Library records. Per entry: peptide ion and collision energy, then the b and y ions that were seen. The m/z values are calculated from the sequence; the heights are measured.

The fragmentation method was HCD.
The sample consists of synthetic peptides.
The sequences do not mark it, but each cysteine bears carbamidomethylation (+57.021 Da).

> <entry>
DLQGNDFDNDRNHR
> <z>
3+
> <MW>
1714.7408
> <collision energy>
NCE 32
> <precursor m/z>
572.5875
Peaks
175.119, 11 "y(1)"
229.118, 16 "b(2)"
291.665, 4 "y(4)^2"
312.178, 2 "y(2)"
357.177, 4 "b(3)"
406.200, 15 "y(6)^2"
414.198, 1 "b(4)"
426.221, 1 "y(3)"
463.713, 9 "y(7)^2"
528.241, 1 "b(5)"
537.247, 24 "y(8)^2"
582.322, 4 "y(4)"
594.761, 10 "y(9)^2"
643.268, 3 "b(6)"
651.782, 11 "y(10)^2"
680.293, 100 "y(11)^2"
744.322, 39 "y(12)^2"
811.392, 1 "y(6)"
END

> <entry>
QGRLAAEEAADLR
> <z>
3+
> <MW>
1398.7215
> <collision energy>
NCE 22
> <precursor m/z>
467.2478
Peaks
175.119, 8 "y(1)"
237.637, 4 "y(4)^2"
263.658, 5 "b(5)^2"
273.156, 16 "y(5)^2"
288.203, 82 "y(2)"
299.177, 10 "b(6)^2"
337.677, 4 "y(6)^2"
363.698, 36 "b(7)^2"
402.198, 5 "y(7)^2"
403.230, 43 "y(3)"
428.220, 73 "b(8)^2"
437.717, 2 "y(8)^2"
463.738, 47 "b(9)^2"
474.267, 88 "y(4)"
499.257, 5 "b(10)^2"
526.310, 10 "b(5)"
545.304, 100 "y(5)"
556.770, 15 "b(11)^2"
597.347, 26 "b(6)"
674.347, 60 "y(6)"
726.389, 35 "b(7)"
803.389, 12 "y(7)"
855.432, 20 "b(8)"
874.427, 4 "y(8)"
926.469, 2 "b(9)"
END

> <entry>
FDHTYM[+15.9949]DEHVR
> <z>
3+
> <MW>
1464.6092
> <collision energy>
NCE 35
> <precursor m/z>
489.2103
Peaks
175.119, 79 "y(1)"
206.127, 54 "y(3)^2"
263.103, 18 "b(2)"
270.648, 49 "y(4)^2"
274.187, 80 "y(2)"
328.162, 14 "y(5)^2"
400.162, 35 "b(3)"
401.679, 20 "y(6)^2"
411.246, 100 "y(3)"
483.211, 61 "y(7)^2"
501.209, 22 "b(4)"
533.735, 32 "y(8)^2"
540.289, 48 "y(4)"
602.264, 23 "y(9)^2"
646.256, 14 "b(10)^2"
655.316, 59 "y(5)"
659.778, 6 "y(10)^2"
802.351, 22 "y(6)"
926.335, 10 "b(7)"
965.415, 12 "y(7)"
END

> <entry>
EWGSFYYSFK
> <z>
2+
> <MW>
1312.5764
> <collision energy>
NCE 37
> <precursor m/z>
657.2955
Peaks
147.113, 73 "y(1)"
294.181, 71 "y(2)"
381.213, 100 "y(3)"
544.277, 84 "y(4)"
707.340, 57 "y(5)"
854.408, 20 "y(6)"
941.440, 13 "y(7)"
998.462, 48 "y(8)"
END

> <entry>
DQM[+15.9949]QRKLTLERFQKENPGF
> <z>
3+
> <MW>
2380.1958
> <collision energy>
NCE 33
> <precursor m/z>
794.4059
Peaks
166.086, 7 "y(1)"
223.108, 7 "y(2)"
244.093, 5 "b(2)"
320.160, 100 "y(3)"
434.203, 6 "y(4)"
458.737, 2 "b(7)^2"
561.788, 3 "y(9)^2"
630.324, 1 "b(10)^2"
691.341, 2 "y(6)"
708.375, 3 "b(11)^2"
733.375, 3 "y(12)^2"
845.938, 6 "b(13)^2"
909.986, 5 "b(14)^2"
974.507, 8 "b(15)^2"
1017.515, 5 "b(8)"
1031.529, 22 "b(16)^2"
END

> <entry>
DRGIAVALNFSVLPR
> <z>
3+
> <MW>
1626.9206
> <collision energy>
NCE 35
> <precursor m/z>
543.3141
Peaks
175.119, 15 "y(1)"
193.132, 1 "y(3)^2"
242.666, 1 "y(4)^2"
257.143, 1 "b(5)^2"
272.135, 2 "b(2)"
272.172, 32 "y(2)"
286.182, 1 "y(5)^2"
306.677, 4 "b(6)^2"
329.157, 1 "b(3)"
342.195, 11 "b(7)^2"
359.716, 2 "y(6)^2"
385.256, 40 "y(3)"
398.737, 3 "b(8)^2"
416.737, 1 "y(7)^2"
442.241, 5 "b(4)"
455.759, 2 "b(9)^2"
484.324, 54 "y(4)"
513.278, 29 "b(5)"
529.293, 8 "b(10)^2"
571.356, 100 "y(5)"
572.809, 1 "b(11)^2"
612.346, 49 "b(6)"
683.383, 99 "b(7)"
718.425, 40 "y(6)"
796.468, 27 "b(8)"
832.468, 34 "y(7)"
910.510, 26 "b(9)"
945.552, 4 "y(8)"
1016.589, 2 "y(9)"
1057.579, 1 "b(10)"
1144.611, 1 "b(11)"
1243.679, 1 "b(12)"
END

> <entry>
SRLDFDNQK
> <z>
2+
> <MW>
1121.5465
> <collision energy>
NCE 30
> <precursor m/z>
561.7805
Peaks
147.113, 33 "y(1)"
244.140, 12 "b(2)"
275.171, 10 "y(2)"
357.224, 6 "b(3)"
367.677, 7 "b(6)^2"
389.214, 30 "y(3)"
424.698, 10 "b(7)^2"
472.251, 45 "b(4)"
488.728, 3 "b(8)^2"
504.241, 2 "y(4)"
619.320, 24 "b(5)"
651.310, 19 "y(5)"
734.347, 100 "b(6)"
766.337, 5 "y(6)"
848.390, 63 "b(7)"
879.421, 8 "y(7)"
976.448, 39 "b(8)"
END

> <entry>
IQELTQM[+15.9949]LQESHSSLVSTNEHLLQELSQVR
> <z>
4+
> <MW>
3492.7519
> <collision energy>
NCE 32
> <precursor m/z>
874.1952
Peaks
175.119, 22 "y(1)"
242.150, 100 "b(2)"
274.187, 8 "y(2)"
371.193, 69 "b(3)"
402.246, 5 "y(3)"
484.277, 8 "b(4)"
489.278, 19 "y(4)"
602.362, 16 "y(5)"
611.849, 15 "y(10)^2"
713.383, 5 "b(6)"
726.382, 9 "y(19)^3"
731.405, 22 "y(6)"
733.392, 6 "y(12)^2"
755.393, 5 "y(20)^3"
783.915, 9 "y(13)^2"
798.407, 8 "y(21)^3"
827.431, 30 "y(14)^2"
859.463, 49 "y(7)"
876.966, 17 "y(15)^2"
878.788, 5 "y(23)^3"
879.106, 15 "b(23)^3"
927.799, 17 "y(24)^3"
933.508, 9 "y(16)^2"
964.475, 12 "b(17)^2"
964.806, 29 "b(25)^3"
970.486, 18 "y(25)^3"
972.547, 76 "y(8)"
977.024, 10 "y(17)^2"
1004.168, 37 "y(26)^3"
1020.540, 46 "y(18)^2"
1041.863, 15 "y(27)^3"
1084.877, 17 "y(28)^3"
1089.069, 10 "y(19)^2"
1101.561, 9 "b(9)"
1127.563, 6 "y(29)^3"
1132.585, 25 "y(20)^2"
1197.106, 16 "y(21)^2"
1205.071, 4 "b(21)^2"
1222.690, 19 "y(10)"
1261.136, 10 "y(22)^2"
1261.613, 22 "b(22)^2"
1317.678, 10 "y(23)^2"
1318.155, 18 "b(23)^2"
1351.733, 10 "y(11)"
1391.195, 6 "y(24)^2"
1446.706, 5 "b(25)^2"
1465.776, 5 "y(12)"
1653.855, 10 "y(14)"
END

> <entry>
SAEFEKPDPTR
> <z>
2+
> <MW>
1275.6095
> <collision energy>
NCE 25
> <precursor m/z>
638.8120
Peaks
159.076, 7 "b(2)"
175.119, 5 "y(1)"
288.119, 15 "b(3)"
357.201, 2 "y(6)^2"
373.219, 100 "y(3)"
421.722, 1 "y(7)^2"
435.187, 7 "b(4)"
488.246, 1 "y(4)"
495.256, 18 "y(8)^2"
559.777, 20 "y(9)^2"
564.230, 17 "b(5)"
585.299, 48 "y(5)"
595.296, 4 "y(10)^2"
692.325, 4 "b(6)"
713.394, 17 "y(6)"
789.378, 1 "b(7)"
842.437, 12 "y(7)"
904.405, 58 "b(8)"
989.505, 7 "y(8)"
1102.505, 2 "b(10)"
1118.548, 2 "y(9)"
END

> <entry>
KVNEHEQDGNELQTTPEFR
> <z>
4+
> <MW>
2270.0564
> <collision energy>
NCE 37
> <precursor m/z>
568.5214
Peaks
175.119, 13 "y(1)"
226.119, 3 "y(3)^2"
228.171, 2 "b(2)"
274.645, 23 "y(4)^2"
304.661, 2 "b(5)^2"
322.187, 40 "y(2)"
325.169, 4 "y(5)^2"
342.214, 2 "b(3)"
369.182, 2 "b(6)^2"
433.212, 6 "b(7)^2"
451.230, 11 "y(3)"
471.256, 4 "b(4)"
490.725, 12 "b(8)^2"
519.236, 12 "b(9)^2"
548.283, 100 "y(4)"
576.257, 50 "b(10)^2"
608.315, 11 "b(5)"
640.779, 69 "b(11)^2"
646.318, 2 "y(11)^2"
649.330, 19 "y(5)"
697.321, 9 "b(12)^2"
737.358, 10 "b(6)"
750.378, 49 "y(6)"
862.398, 4 "b(15)^2"
865.416, 4 "b(7)"
878.437, 19 "y(7)"
980.443, 3 "b(8)"
1037.465, 3 "b(9)"
1151.508, 3 "b(10)"
1280.550, 4 "b(11)"
1393.634, 1 "b(12)"
END

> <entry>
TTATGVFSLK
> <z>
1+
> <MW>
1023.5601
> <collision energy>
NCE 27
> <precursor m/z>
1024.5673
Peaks
347.229, 29 "y(3)"
432.209, 11 "b(5)"
494.297, 100 "y(4)"
531.277, 32 "b(6)"
593.366, 20 "y(5)"
650.387, 42 "y(6)"
678.346, 25 "b(7)"
751.435, 46 "y(7)"
765.378, 21 "b(8)"
822.472, 39 "y(8)"
878.462, 19 "b(9)"
END

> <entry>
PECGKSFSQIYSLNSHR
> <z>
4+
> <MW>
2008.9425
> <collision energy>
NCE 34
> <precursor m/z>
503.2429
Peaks
175.119, 54 "y(1)"
200.109, 11 "y(3)^2"
227.103, 33 "b(2)"
257.130, 12 "y(4)^2"
312.178, 23 "y(2)"
313.672, 12 "y(5)^2"
357.188, 8 "y(6)^2"
387.133, 11 "b(3)"
399.210, 46 "y(3)"
403.679, 6 "b(7)^2"
438.720, 15 "y(7)^2"
447.195, 10 "b(8)^2"
511.224, 32 "b(9)^2"
513.253, 100 "y(4)"
567.766, 22 "b(10)^2"
626.337, 30 "y(5)"
713.369, 74 "y(6)"
719.857, 9 "y(12)^2"
876.432, 39 "y(7)"
1021.441, 13 "b(9)"
END

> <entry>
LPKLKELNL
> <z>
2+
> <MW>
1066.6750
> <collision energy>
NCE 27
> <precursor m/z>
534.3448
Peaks
132.102, 4 "y(1)"
211.144, 8 "b(2)"
246.145, 6 "y(2)"
339.239, 4 "b(3)"
355.234, 1 "b(6)^2"
359.229, 1 "y(3)"
411.776, 2 "b(7)^2"
429.276, 16 "y(7)^2"
452.323, 3 "b(4)"
468.797, 13 "b(8)^2"
477.803, 100 "y(8)^2"
488.271, 1 "y(4)"
580.418, 2 "b(5)"
616.366, 5 "y(5)"
709.461, 5 "b(6)"
729.451, 12 "y(6)"
822.545, 6 "b(7)"
857.545, 17 "y(7)"
936.588, 1 "b(8)"
954.598, 11 "y(8)"
END

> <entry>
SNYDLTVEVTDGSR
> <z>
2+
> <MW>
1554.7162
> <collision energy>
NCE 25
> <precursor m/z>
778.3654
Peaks
175.119, 3 "y(1)"
202.082, 34 "b(2)"
319.172, 11 "y(3)"
365.146, 6 "b(3)"
434.199, 6 "y(4)"
480.173, 28 "b(4)"
535.247, 25 "y(5)"
593.257, 15 "b(5)"
634.315, 25 "y(6)"
677.828, 4 "y(12)^2"
694.304, 8 "b(6)"
763.358, 62 "y(7)"
793.373, 2 "b(7)"
862.427, 58 "y(8)"
922.415, 6 "b(8)"
963.474, 100 "y(9)"
1076.558, 30 "y(10)"
1191.585, 35 "y(11)"
1237.558, 2 "b(11)"
1354.649, 15 "y(12)"
END